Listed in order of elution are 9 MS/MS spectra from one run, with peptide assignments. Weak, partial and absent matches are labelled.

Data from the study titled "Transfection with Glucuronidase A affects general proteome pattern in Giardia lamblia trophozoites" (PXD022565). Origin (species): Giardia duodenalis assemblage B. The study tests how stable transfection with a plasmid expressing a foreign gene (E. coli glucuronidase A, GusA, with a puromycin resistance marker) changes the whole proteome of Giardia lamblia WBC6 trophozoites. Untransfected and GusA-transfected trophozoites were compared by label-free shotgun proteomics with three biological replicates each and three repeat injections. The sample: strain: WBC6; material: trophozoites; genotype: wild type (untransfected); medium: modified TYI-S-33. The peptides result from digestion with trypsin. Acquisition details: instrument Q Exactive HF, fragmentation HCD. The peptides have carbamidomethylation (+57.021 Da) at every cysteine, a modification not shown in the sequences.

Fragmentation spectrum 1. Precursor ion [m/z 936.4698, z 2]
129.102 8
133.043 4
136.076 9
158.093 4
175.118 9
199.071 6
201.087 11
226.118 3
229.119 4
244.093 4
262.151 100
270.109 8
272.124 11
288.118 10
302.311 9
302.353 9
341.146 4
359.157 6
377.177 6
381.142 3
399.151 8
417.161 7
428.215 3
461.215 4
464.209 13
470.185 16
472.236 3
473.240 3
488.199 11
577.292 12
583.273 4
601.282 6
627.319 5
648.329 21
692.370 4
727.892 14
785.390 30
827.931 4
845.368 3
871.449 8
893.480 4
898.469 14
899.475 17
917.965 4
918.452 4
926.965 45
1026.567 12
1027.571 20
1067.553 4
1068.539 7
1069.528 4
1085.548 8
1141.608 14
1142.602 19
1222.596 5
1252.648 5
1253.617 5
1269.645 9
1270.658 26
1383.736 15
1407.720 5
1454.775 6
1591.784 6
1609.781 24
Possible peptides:
#1 ESAEALQ(deam)DKLHALSDSR as its M+1 isotope, probability 60%
#2 ESAEALQDKLHALSDSR as its M+2 isotope, probability 25%
Measured neutral mass: 1870.925 Da (M+1 peak)
Fragment assignments (first sequence): 175.118 (y1), 262.151 (y2), 377.177 (y3), 464.209 (y4), 577.292 (y5), 648.329 (y6), 785.390 (y7), 898.469 (y8), 1026.567 (y9), 1141.608 (y10), 1270.658 (y11), 1383.736 (y12), 692.370 (y12++), 1454.775 (y13), 727.892 (y13++), 827.931 (y15++), 871.449 (y16++), 288.118 (b3), 417.161 (b4), 488.199 (b5), 601.282 (b6), 845.368 (b8), 1407.720 (b13), 1609.781 (b15), 158.093 (y1-NH3), 1252.648 (y11-H2O), 1253.617 (y11-NH3), 627.319 (y11-NH3++), 199.071 (b2-H2O), 270.109 (b3-H2O), 399.151 (b4-H2O), 470.185 (b5-H2O), 583.273 (b6-H2O), 1068.539 (b10-H2O), 1591.784 (b15-H2O), 926.965 (precursor-H2O++), 201.087 (int AE), 272.124 (int AEA), 359.157 (int SAEA), 899.475 (y8 isotope), 1027.571 (y9 isotope), 1142.602 (y10 isotope)

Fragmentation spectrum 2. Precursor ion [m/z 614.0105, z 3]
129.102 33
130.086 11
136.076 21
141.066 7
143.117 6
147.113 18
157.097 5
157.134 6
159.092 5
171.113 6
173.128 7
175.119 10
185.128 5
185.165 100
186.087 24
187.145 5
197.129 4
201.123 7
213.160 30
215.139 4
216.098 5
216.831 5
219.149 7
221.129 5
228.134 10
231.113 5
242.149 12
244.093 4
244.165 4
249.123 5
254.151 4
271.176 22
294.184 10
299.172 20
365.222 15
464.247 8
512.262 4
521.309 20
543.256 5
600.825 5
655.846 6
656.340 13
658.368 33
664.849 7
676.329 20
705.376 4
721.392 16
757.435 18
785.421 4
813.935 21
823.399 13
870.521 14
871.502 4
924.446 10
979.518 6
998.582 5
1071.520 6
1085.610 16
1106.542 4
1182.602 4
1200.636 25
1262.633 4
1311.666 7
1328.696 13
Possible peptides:
#1 VLGGALQDSQLVHGVAFK as its M+1 isotope, probability 99%
Modified residues: none
Backbone bonds with an ion: 14 of 17
Measured neutral mass: 1839.010 Da (M+1 peak)
Fragment assignments: 147.113 (y1), 294.184 (y2), 365.222 (y3), 521.309 (y5), 658.368 (y6), 757.435 (y7), 870.521 (y8), 998.582 (y9), 1085.610 (y10), 1200.636 (y11), 600.825 (y11++), 1328.696 (y12), 664.849 (y12++), 721.392 (y13++), 785.421 (y15++), 813.935 (y16++), 213.160 (b2), 129.102 (y1-H2O), 130.086 (y1-NH3), 1311.666 (y12-NH3), 655.846 (y12-H2O++), 656.340 (y12-NH3++), 185.165 (a2), 143.117 (int LG-CO), 157.097 (int GV), 157.134 (int AL-CO), 171.113 (int LG), 185.128 (int AL), 186.087 (int GGA), 216.098 (int SQ), 228.134 (int LGG), 242.149 (int LQ), 244.093 (int QD), 299.172 (int LGGA)

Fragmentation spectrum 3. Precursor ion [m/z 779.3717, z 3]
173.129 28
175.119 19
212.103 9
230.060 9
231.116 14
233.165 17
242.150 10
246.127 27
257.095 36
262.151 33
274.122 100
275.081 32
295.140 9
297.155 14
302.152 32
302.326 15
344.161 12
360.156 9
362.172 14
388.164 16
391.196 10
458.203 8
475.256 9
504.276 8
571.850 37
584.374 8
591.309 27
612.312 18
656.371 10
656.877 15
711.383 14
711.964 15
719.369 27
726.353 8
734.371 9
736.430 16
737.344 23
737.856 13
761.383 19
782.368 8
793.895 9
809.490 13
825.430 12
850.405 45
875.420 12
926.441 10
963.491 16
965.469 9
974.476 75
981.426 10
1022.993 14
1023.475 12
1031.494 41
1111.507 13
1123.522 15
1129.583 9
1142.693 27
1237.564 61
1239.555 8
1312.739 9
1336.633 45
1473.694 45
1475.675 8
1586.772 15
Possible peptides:
#1 LCNPTYLHVNCIMQSLESR as its M+1 isotope, probability 99%
Modified residues: only the fixed ones
Backbone bonds with an ion: 17 of 18
Measured neutral mass: 2335.093 Da (M+1 peak)
Fragment assignments: 175.119 (y1), 262.151 (y2), 391.196 (y3), 504.276 (y4), 591.309 (y5), 719.369 (y6), 850.405 (y7), 963.491 (y8), 1123.522 (y9), 1237.564 (y10), 1336.633 (y11), 1473.694 (y12), 737.344 (y12++), 1586.772 (y13), 793.895 (y13++), 875.420 (y14++), 974.476 (y16++), 1031.494 (y17++), 1111.507 (y18++), 274.122 (b2), 388.164 (b3), 965.469 (y16-H2O++), 1022.993 (y17-NH3++), 246.127 (a2), 212.103 (int NP), 275.081 (int CN), 344.161 (int PTY-H2O), 362.172 (int PTY), 475.256 (int PTYL), 612.312 (int PTYLH), 711.383 (int PTYLHV)

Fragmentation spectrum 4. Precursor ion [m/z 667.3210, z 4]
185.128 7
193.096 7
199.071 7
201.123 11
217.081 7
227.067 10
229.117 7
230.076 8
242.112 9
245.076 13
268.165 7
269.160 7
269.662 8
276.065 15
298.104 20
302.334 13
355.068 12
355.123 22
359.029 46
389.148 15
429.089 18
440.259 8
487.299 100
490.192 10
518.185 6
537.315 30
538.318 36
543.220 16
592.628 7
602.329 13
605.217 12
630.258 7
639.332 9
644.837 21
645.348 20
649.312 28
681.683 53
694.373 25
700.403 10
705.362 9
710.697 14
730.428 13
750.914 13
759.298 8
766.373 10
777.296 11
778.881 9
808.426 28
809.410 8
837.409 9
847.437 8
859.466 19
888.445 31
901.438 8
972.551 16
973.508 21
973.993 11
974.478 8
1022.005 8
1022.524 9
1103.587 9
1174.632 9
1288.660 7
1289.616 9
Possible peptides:
#1 EDAGYSPGLCDLVNAMLEKDPSKR as its M+1 isotope, probability 99%
Modified residues: only the fixed ones
Backbone bonds with an ion: 17 of 23
Protein's organism: Giardia duodenalis
Measured neutral mass: 2665.255 Da (M+1 peak)
Fragment assignments: 487.299 (y4), 602.329 (y5), 730.428 (y6), 859.466 (y7), 972.551 (y8), 1103.587 (y9), 1174.632 (y10), 1288.660 (y11), 644.837 (y11++), 694.373 (y12++), 750.914 (y13++), 808.426 (y14++), 888.445 (y15++), 592.628 (y15+++), 973.508 (y17++), 1022.005 (y18++), 681.683 (y18+++), 710.697 (y19+++), 245.076 (b2), 777.296 (b8), 227.067 (b2-H2O), 298.104 (b3-H2O), 355.123 (b4-H2O), 518.185 (b5-H2O), 605.217 (b6-H2O), 759.298 (b8-H2O), 217.081 (a2), 201.123 (int DL-CO), 229.117 (int DL), 242.112 (int SPG), 268.165 (int PGL), 276.065 (int CD), 389.148 (int LCD), 543.220 (int PGLCD)

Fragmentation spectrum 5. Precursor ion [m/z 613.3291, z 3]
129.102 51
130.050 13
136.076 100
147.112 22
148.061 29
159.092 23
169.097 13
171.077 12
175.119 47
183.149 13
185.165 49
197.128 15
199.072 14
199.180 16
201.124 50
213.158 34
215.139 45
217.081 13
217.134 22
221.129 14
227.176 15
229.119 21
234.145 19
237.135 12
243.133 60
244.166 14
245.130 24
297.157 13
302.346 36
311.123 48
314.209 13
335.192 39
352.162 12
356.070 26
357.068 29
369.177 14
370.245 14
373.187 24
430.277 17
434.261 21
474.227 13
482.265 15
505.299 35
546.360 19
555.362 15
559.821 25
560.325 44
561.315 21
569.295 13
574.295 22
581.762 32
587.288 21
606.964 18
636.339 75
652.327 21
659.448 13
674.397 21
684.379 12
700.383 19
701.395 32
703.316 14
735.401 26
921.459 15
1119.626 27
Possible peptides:
#1 ILTPFQVDDAVMAVTSK as its M+3 isotope, probability 98%
Modified residues: none
Backbone bonds with an ion: 8 of 16
Protein's organism: Giardia duodenalis
Measured neutral mass: 1836.965 Da (M+3 peak)
Fragment assignments: 147.112 (y1), 234.145 (y2), 335.192 (y3), 434.261 (y4), 505.299 (y5), 636.339 (y6), 735.401 (y7), 227.176 (b2), 129.102 (y1-H2O), 159.092 (y3-H2O++), 199.180 (a2)

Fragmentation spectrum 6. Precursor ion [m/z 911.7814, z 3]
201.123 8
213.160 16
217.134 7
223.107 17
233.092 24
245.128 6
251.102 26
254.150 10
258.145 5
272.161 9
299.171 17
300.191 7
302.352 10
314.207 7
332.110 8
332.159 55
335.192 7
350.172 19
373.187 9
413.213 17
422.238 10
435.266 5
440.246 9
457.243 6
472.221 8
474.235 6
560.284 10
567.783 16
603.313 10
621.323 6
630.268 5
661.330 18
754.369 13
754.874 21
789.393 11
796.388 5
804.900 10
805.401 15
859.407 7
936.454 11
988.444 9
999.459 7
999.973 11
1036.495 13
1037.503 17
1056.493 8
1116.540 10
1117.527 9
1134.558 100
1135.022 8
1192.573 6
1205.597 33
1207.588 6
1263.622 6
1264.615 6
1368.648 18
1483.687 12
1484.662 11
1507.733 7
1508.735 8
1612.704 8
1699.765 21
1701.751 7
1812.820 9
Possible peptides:
#1 YSVLSAIGQLSEDYAPTFQTFHEK as its M+2 isotope, probability 99%
Modified residues: none
Backbone bonds with an ion: 18 of 23
Protein's organism: Giardia duodenalis
Measured neutral mass: 2732.322 Da (M+2 peak)
Fragment assignments: 413.213 (y3), 560.284 (y4), 661.330 (y5), 789.393 (y6), 936.454 (y7), 1037.503 (y8), 1134.558 (y9), 567.783 (y9++), 1205.597 (y10), 1368.648 (y11), 1483.687 (y12), 1612.704 (y13), 1699.765 (y14), 1812.820 (y15), 999.459 (y17++), 1135.022 (y20++), 251.102 (b2), 350.172 (b3), 621.323 (b6), 258.145 (y2-H2O), 1116.540 (y9-H2O), 1117.527 (y9-NH3), 233.092 (b2-H2O), 332.159 (b3-H2O), 603.313 (b6-H2O), 1508.735 (b14-H2O), 223.107 (a2), 201.123 (int LS), 213.160 (int VL), 254.150 (int LSA-H2O), 272.161 (int LSA), 299.171 (int IGQ), 300.191 (int SVL), 332.110 (int SED), 474.235 (int PTFQ)

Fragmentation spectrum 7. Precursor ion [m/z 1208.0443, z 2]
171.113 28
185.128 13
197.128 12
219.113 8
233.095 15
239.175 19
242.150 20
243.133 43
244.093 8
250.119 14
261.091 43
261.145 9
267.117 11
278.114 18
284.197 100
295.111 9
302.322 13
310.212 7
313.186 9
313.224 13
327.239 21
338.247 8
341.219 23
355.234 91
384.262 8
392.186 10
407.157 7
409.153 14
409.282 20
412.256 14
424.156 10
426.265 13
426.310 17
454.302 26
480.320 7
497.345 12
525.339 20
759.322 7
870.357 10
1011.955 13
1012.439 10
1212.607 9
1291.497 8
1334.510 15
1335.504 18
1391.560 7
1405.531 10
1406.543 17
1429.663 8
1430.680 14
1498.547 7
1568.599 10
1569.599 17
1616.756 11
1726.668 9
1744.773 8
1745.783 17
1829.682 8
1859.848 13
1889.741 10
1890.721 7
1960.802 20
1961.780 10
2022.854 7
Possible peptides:
#1 GLLAVAYCNLHGCWEN(deam)YMEL as its M+1 isotope, probability 75%
#2 GLLAVAYCN(deam)LHGCWENYMEL as its M+1 isotope, probability 15%
Measured neutral mass: 2414.074 Da (M+1 peak)
Fragment assignments (first sequence): 261.145 (y2), 392.186 (y3), 1726.668 (y13), 1889.741 (y14), 1960.802 (y15), 171.113 (b2), 284.197 (b3), 355.234 (b4), 454.302 (b5), 525.339 (b6), 1212.607 (b11), 1429.663 (b13), 1744.773 (b15), 1859.848 (b16), 2022.854 (b17), 1011.955 (b17++), 243.133 (y2-H2O), 327.239 (a4), 426.310 (a5), 497.345 (a6), 185.128 (int LA), 233.095 (int ME-CO), 242.150 (int AVA), 261.091 (int ME), 267.117 (int YM-CO), 295.111 (int YM), 424.156 (int YME), 1745.783 (b15 isotope)

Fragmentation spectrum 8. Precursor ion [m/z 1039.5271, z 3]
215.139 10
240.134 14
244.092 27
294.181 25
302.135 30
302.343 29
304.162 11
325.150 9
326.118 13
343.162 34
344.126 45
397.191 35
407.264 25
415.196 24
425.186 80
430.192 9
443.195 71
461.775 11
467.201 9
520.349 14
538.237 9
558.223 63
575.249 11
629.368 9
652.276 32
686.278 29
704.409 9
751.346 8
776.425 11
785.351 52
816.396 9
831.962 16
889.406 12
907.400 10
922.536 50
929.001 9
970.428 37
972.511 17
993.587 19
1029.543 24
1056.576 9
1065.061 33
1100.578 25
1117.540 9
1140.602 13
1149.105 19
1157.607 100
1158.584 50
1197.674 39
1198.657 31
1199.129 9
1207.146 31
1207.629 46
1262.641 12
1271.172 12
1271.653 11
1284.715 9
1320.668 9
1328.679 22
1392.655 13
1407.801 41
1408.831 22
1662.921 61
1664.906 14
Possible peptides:
#1 CLSVDQVNAANSGHPGTPIGFAPAAYILFK as its M+1 isotope, probability 99%
Modified residues: only the fixed ones
Backbone bonds with an ion: 17 of 29
Protein's organism: Giardia duodenalis
Measured neutral mass: 3115.559 Da (M+1 peak)
Fragment assignments: 294.181 (y2), 407.264 (y3), 520.349 (y4), 922.536 (y8), 461.775 (y8++), 993.587 (y9), 1197.674 (y11), 1407.801 (y13), 704.409 (y13++), 1662.921 (y16), 831.962 (y16++), 929.001 (y18++), 972.511 (y19++), 1029.543 (y20++), 1065.061 (y21++), 1100.578 (y22++), 1157.607 (y23++), 1207.146 (y24++), 1271.172 (y25++), 1328.679 (y26++), 575.249 (b5), 1149.105 (y23-NH3++), 1262.641 (y25-NH3++), 686.278 (b6-NH3), 785.351 (b7-NH3), 970.428 (b9-NH3), 240.134 (int APA), 244.092 (int DQ), 302.135 (int SVD), 343.162 (int VDQ), 430.192 (int SVDQ), 629.368 (int PAAYIL)

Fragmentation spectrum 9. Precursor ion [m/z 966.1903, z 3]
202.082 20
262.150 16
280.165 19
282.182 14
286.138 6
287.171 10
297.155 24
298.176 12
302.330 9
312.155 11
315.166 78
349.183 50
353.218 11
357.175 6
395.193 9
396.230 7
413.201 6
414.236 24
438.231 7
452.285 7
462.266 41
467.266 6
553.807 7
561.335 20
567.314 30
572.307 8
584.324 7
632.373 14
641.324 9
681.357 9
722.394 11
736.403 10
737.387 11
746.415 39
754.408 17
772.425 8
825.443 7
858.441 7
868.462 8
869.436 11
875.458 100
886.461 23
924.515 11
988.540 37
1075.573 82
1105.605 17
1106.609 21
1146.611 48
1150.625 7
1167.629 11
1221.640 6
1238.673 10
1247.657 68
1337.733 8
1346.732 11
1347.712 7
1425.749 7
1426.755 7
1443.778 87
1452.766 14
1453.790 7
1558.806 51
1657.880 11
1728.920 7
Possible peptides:
#1 NSIVGSTLNPLAAVDPVTASIENAVLSSR as its M+1 isotope, probability 99%
Modified residues: none
Backbone bonds with an ion: 21 of 28
Measured neutral mass: 2895.549 Da (M+1 peak)
Fragment assignments: 262.150 (y2), 349.183 (y3), 462.266 (y4), 561.335 (y5), 632.373 (y6), 746.415 (y7), 875.458 (y8), 438.231 (y8++), 988.540 (y9), 1075.573 (y10), 1146.611 (y11), 1247.657 (y12), 1346.732 (y13), 1443.778 (y14), 722.394 (y14++), 1558.806 (y15), 1657.880 (y16), 1728.920 (y17), 202.082 (b2), 315.166 (b3), 414.236 (b4), 772.425 (b8), 886.461 (b9), 1167.629 (b12), 1238.673 (b13), 1337.733 (b14), 1452.766 (b15), 1426.755 (y14-NH3), 297.155 (b3-H2O), 641.324 (b7-H2O), 754.408 (b8-H2O), 869.436 (b9-NH3), 1221.640 (b13-NH3), 287.171 (a3), 280.165 (int PVT-H2O), 282.182 (int PLA), 286.138 (int AVD), 298.176 (int PVT), 312.155 (int VDP), 353.218 (int PLAA), 357.175 (int IEN), 413.201 (int DPVT), 452.285 (int PLAAV), 567.314 (int PLAAVD)